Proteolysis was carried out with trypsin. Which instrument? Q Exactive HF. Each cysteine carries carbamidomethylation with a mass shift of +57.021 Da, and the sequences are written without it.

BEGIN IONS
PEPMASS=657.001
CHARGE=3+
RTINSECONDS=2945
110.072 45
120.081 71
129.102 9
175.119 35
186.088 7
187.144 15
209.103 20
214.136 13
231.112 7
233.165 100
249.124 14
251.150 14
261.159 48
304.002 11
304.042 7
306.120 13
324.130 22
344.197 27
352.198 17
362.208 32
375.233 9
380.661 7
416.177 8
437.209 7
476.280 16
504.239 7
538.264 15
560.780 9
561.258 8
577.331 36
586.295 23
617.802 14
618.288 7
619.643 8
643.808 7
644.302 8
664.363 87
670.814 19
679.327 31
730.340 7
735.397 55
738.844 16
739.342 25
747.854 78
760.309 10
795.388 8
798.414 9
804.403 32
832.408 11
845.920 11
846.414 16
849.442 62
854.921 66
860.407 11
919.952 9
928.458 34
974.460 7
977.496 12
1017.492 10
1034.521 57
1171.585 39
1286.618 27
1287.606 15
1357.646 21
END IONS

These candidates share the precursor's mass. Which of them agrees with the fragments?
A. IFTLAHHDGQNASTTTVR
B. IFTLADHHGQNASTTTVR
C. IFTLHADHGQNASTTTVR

Candidate C: IFTLHADHGQNASTTTVR. b and y ions with a match: 19 for A, 20 for B and 24 for C.

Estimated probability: 0.99
Annotated peaks:
233.165  a2
664.363  y6
747.854  y14²⁺
120.081  F immonium
854.921  y16²⁺
849.442  y8
1034.521  y10
735.397  y7
261.159  b2
110.072  H immonium
1171.585  y11
577.331  y5
175.119  y1
928.458  y17²⁺
804.403  y15²⁺
362.208  b3
679.327  y13²⁺
344.197  b3-H2O
1286.618  y12
739.342  y14-NH3²⁺
586.295  y11²⁺
324.130  internal-HAD
1357.646  y13
209.103  internal-HA
670.814  y13-NH3²⁺
352.198  internal-TLH
476.280  y4
738.844  b14-NH3²⁺
846.414  y16-NH3²⁺
251.150  internal-LH
249.124  internal-FT
617.802  b11²⁺
977.496  y9
832.408  y8-NH3
845.920  y16-H2O²⁺
1017.492  y10-NH3
919.952  y17-NH3²⁺
798.414  b7
375.233  y3
560.780  b10²⁺
795.388  y15-H2O²⁺
186.088  internal-GQ
643.808  y12²⁺
231.112  internal-FT-H2O